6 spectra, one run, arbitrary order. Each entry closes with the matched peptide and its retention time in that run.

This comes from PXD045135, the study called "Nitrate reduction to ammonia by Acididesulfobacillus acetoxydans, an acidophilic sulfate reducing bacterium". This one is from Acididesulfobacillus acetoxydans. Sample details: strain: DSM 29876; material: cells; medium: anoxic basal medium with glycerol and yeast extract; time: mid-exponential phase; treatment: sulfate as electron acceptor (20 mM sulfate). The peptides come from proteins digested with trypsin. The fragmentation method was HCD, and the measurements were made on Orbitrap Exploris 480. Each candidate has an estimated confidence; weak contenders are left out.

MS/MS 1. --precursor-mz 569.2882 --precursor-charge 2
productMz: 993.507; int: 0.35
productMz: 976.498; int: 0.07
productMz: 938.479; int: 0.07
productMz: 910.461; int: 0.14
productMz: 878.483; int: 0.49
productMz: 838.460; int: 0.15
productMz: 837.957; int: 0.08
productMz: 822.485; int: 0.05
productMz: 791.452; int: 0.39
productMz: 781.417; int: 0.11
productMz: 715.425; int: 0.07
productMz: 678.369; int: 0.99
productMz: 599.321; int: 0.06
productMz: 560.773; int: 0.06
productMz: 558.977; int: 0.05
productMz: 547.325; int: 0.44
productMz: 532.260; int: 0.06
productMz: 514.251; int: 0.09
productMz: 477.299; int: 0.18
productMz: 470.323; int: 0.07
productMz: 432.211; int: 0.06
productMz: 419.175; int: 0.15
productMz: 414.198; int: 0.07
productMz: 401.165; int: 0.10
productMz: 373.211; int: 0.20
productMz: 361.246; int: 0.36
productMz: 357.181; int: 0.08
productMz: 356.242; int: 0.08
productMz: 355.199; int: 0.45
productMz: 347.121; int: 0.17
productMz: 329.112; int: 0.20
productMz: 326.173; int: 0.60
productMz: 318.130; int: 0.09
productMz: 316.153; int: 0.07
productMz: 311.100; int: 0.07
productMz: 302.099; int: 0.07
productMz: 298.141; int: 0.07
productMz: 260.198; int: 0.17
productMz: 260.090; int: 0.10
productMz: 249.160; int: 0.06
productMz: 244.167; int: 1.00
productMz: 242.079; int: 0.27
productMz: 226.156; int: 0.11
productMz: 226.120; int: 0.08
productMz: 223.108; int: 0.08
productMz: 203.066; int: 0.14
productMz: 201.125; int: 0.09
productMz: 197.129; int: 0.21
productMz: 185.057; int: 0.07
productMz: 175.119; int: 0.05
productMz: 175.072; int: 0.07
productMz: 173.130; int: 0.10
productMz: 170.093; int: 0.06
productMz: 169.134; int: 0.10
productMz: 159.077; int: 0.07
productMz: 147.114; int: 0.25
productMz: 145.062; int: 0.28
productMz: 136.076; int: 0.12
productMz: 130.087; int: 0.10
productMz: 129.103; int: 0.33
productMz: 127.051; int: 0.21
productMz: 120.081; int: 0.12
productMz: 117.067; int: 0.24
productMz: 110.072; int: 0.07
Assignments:
147.11: y1
260.20: y2
361.25: y3
547.33: y4
678.37: y5
791.45: y6
878.48: y7
993.51: y8
145.06: b2
260.09: b3
347.12: b4
129.10: y1-H2O
130.09: y1-NH3
532.26: y9-NH3^2
127.05: b2-H2O
242.08: b3-H2O
329.11: b4-H2O
117.07: a2
560.77: parent-NH3^2
173.13: SI-CO internal
175.07: SD-CO internal
185.06: SD-H2O internal
201.13: SI internal
203.07: SD internal
298.14: DSI-H2O internal
316.15: DSI internal
318.13: MW internal
401.17: MWT-H2O internal
419.18: MWT internal
Candidate: GSDSIMWTLK
Certainty: firm
Could also be: none
tR = 30.7 min

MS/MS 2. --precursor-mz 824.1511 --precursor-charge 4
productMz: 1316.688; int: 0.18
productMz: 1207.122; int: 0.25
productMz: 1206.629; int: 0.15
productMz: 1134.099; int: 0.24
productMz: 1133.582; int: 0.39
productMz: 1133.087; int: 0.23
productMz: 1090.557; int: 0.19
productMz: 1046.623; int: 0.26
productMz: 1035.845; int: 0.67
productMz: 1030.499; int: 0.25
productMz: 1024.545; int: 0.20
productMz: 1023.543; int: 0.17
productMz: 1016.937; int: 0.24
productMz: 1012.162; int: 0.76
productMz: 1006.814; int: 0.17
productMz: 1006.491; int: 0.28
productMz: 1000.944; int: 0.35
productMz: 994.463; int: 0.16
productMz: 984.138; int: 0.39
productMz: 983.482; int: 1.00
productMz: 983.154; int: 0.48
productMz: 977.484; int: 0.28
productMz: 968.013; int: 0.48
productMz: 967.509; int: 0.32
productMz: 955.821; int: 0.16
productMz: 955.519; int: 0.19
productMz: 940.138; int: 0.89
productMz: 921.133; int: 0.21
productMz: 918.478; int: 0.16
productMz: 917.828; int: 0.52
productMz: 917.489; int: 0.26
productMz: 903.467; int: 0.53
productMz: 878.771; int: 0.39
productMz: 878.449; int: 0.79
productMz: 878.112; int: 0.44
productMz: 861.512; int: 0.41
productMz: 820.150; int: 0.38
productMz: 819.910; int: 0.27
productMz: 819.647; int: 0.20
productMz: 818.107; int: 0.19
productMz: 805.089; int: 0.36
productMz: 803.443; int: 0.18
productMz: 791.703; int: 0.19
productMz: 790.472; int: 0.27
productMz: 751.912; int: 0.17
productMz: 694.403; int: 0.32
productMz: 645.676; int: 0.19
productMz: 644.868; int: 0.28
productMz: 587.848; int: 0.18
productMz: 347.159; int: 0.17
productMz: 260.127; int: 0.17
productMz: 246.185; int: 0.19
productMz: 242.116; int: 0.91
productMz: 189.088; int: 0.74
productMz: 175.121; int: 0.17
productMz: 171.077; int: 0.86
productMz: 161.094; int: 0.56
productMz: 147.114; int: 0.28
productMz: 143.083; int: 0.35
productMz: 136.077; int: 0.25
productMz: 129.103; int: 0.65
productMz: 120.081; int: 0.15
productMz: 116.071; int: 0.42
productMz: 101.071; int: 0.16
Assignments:
147.11: y1
246.19: y2
790.47: y8
861.51: y9
1046.62: y11
587.85: y12^2
644.87: y13^2
694.40: y14^2
751.91: y15^2
903.47: y18^2
967.51: y19^2
1133.09: y22^2
1206.63: y23^2
1316.69: y25^2
878.11: y25^3
921.13: y26^3
940.14: y27^3
983.15: y28^3
1012.16: y29^3
1035.85: y30^3
189.09: b2
260.13: b3
347.16: b4
129.10: y1-H2O
171.08: b2-H2O
242.12: b3-H2O
161.09: a2
819.65: parent-H2O^4
101.07: imm Q
120.08: imm F
136.08: imm Y
878.45: y25^3 iso1
968.01: y19^2 iso1
983.48: y28^3 iso1
1133.58: y22^2 iso1
1207.12: y23^2 iso1
Candidate: STASEGEGYFSMIKGMDDVNQGKATTVSGVVK
Certainty: firm
Could also be: none
tR = 28.7 min

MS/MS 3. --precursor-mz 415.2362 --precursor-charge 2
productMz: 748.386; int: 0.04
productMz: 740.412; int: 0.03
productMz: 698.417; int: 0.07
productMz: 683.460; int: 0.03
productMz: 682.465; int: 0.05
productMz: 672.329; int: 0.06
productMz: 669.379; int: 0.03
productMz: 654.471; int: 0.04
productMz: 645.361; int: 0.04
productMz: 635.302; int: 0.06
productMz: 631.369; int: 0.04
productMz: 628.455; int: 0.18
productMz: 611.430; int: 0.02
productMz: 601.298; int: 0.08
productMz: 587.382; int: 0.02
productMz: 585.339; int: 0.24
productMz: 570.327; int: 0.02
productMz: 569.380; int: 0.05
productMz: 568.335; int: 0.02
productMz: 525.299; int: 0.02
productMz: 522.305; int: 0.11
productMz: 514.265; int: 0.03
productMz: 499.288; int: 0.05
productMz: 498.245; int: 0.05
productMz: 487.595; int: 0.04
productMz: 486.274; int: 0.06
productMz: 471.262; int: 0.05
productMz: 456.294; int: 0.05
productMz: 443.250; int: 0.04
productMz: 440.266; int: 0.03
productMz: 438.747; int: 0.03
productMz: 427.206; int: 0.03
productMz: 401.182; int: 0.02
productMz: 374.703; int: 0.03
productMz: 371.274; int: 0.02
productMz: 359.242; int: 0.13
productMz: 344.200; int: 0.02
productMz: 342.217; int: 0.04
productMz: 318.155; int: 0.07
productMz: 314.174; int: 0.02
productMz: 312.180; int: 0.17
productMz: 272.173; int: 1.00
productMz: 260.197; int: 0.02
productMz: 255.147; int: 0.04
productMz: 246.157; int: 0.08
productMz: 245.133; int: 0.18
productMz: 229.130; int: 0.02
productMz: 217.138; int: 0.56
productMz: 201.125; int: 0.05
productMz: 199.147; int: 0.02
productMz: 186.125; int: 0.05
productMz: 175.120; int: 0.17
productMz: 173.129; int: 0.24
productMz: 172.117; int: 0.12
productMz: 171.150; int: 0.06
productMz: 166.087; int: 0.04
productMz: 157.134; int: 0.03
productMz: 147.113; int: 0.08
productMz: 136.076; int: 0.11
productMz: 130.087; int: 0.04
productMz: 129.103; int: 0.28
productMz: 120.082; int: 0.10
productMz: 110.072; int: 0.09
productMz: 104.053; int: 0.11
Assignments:
175.12: y1
272.17: y2
486.27: y4
585.34: y5
698.42: y6
245.13: b2
344.20: b3
255.15: y2-NH3
217.14: a2
171.15: VV-CO internal
199.15: VV internal
314.17: VVD internal
104.05: imm M
Candidate: MIVVDPR
Certainty: firm
Could also be: none
Likely interfering peptide: SLREDALKLHADHR/4 at m/z 415.98, with b2 201.13, y2 312.18, y3 427.21, y4 498.25, b5 601.30, y5 635.30, b6 672.33, y6 748.39
tR = 15.5 min

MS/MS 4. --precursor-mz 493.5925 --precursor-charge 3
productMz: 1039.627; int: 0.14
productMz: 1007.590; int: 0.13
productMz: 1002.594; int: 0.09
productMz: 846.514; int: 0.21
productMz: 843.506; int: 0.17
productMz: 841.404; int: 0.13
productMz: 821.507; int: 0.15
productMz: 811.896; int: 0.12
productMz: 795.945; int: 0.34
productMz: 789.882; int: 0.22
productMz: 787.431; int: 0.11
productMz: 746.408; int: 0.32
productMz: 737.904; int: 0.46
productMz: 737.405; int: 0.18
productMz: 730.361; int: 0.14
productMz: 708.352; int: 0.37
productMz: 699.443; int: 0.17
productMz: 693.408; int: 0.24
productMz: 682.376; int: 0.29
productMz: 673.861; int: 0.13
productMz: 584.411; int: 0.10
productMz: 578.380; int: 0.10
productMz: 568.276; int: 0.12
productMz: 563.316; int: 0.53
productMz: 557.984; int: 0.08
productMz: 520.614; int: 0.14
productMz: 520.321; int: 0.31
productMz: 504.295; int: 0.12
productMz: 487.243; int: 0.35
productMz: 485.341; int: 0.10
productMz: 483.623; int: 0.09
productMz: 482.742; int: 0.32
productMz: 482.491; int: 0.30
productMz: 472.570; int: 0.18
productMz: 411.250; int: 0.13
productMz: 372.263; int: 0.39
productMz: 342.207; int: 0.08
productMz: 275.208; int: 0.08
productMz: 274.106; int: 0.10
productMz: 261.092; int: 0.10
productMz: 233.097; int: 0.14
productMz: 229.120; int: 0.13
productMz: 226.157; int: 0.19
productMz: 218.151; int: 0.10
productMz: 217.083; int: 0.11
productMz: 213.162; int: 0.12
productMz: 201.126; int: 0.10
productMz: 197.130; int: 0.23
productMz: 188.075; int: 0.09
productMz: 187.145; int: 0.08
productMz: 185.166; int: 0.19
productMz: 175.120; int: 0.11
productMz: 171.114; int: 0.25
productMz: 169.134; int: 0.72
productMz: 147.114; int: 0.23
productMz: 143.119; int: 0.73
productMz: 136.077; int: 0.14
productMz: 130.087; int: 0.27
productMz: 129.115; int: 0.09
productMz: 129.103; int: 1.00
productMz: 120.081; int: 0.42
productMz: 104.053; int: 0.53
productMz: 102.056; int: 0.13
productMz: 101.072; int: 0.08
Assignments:
147.11: y1
275.21: y2
372.26: y3
485.34: y4
584.41: y5
699.44: y6
846.51: y7
1002.59: y9
261.09: b2
129.10: y1-H2O
130.09: y1-NH3
233.10: a2
274.11: SEG internal
102.06: imm E
104.05: imm M
120.08: imm F
Candidate: MESEGVFDVLPKK
Certainty: firm
Could also be: none
tR = 25.1 min

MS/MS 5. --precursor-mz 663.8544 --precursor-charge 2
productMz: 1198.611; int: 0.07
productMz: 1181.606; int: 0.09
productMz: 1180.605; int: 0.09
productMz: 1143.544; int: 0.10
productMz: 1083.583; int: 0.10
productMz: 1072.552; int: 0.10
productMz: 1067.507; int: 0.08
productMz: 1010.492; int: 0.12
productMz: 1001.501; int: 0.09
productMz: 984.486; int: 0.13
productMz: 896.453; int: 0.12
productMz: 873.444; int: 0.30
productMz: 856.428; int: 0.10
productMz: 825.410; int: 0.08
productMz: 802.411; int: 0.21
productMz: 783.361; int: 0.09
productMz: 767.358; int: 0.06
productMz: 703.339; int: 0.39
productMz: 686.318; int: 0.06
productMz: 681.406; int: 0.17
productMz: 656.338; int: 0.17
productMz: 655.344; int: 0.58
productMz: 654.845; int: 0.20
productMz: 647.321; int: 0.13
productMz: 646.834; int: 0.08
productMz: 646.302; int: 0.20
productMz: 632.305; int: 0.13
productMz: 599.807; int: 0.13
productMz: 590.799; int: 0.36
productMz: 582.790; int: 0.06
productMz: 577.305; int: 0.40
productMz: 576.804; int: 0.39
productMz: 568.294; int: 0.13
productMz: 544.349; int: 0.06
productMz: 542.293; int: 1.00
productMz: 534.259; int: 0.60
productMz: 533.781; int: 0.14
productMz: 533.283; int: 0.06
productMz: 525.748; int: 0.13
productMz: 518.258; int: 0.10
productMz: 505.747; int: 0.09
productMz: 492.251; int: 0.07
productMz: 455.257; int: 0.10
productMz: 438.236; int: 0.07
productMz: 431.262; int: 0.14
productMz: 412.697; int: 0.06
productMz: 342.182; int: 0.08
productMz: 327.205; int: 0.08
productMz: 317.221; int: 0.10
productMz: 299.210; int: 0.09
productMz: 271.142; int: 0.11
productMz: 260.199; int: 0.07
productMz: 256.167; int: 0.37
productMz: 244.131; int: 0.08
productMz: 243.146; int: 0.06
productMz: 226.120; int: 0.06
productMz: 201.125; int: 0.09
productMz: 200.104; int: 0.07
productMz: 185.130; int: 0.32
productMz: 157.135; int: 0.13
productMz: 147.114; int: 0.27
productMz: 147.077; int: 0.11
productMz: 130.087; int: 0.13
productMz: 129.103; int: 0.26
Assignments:
147.11: y1
260.20: y2
317.22: y3
431.26: y4
544.35: y5
681.41: y6
1083.58: y9
542.29: y9^2
1198.61: y10
599.81: y10^2
244.13: b2
646.30: b5
783.36: b6
896.45: b7
1010.49: b8
505.75: b8^2
1067.51: b9
534.26: b9^2
1180.61: b10
590.80: b10^2
129.10: y1-H2O
130.09: y1-NH3
299.21: y3-H2O
533.28: y9-H2O^2
533.78: y9-NH3^2
226.12: b2-H2O
525.75: b9-NH3^2
654.85: parent-H2O^2
655.34: parent-NH3^2
1181.61: b10 iso1
Candidate: KDMRDHLNGIK
Certainty: firm
Could also be: none
Likely interfering peptide: LAAAQAVANNKEQ/2 at m/z 664.36, with y1 147.08, b2 185.13, b3 256.17, b4 327.21, y4 518.26, y5 632.31, y6 703.34, y7 802.41, y8 873.44, y9 1001.50, y10 1072.55
tR = 8.8 min

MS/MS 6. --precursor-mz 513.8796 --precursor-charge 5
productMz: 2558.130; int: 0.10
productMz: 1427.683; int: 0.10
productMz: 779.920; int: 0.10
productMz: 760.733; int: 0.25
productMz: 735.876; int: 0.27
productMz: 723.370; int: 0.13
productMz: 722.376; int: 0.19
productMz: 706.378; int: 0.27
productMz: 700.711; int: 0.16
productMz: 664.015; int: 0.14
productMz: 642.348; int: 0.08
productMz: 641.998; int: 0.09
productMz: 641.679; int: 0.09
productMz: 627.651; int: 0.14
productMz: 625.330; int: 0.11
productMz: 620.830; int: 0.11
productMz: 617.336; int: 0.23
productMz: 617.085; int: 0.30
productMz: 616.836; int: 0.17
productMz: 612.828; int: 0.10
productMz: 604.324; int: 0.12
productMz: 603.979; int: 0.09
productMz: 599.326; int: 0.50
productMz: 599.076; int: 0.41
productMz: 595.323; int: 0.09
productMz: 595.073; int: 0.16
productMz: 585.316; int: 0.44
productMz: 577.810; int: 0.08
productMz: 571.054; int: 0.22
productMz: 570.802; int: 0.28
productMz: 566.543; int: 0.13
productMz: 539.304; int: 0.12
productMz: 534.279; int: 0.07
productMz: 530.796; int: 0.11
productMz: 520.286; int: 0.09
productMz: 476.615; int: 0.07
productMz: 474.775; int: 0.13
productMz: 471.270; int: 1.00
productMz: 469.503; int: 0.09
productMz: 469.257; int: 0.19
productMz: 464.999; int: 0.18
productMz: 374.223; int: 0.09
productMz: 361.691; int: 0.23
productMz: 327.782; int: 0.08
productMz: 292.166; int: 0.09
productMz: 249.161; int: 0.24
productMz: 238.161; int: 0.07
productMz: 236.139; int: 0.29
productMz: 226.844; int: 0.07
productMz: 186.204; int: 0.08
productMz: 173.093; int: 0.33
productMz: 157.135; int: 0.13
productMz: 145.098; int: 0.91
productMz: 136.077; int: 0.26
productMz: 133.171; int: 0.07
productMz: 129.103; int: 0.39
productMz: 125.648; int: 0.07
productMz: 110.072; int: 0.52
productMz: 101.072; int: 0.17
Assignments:
471.27: y4
236.14: y4^2
585.32: y5
722.38: y6
361.69: y6^2
474.78: y8^2
539.30: y9^2
620.83: y10^2
735.88: y12^2
706.38: y17^3
760.73: y18^3
173.09: b2
145.10: a2
292.17: YK internal
101.07: imm Q
110.07: imm H
136.08: imm Y
Candidate: TAIYKDFKKTEYELLHNPQAR
Certainty: firm
Could also be: none
tR = 45.6 min